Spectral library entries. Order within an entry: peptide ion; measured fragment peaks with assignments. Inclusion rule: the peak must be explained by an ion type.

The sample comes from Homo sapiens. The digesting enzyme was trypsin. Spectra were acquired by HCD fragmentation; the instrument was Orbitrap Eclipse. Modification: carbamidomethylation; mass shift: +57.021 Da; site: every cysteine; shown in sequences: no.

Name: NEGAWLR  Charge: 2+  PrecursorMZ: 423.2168
731.383 : 12 [y6]
713.372 : 6 [y6-H2O]
602.340 : 100 [y5]
545.319 : 17 [y4]
474.281 : 28 [y3]
457.253 : 6 [y3-NH3]
315.147 : 7 [int GAW]
301.110 : 4 [b3]
288.202 : 27 [y2]
284.087 : 6 [b3-NH3]
271.176 : 8 [y2-NH3]
244.092 : 15 [b2]
227.065 : 5 [b2-NH3]
226.081 : 13 [b2-H2O]
216.097 : 31 [a2]
175.118 : 27 [y1]
159.091 : 15 [Imm-W]
158.092 : 3 [y1-NH3]
Match probability: 0.99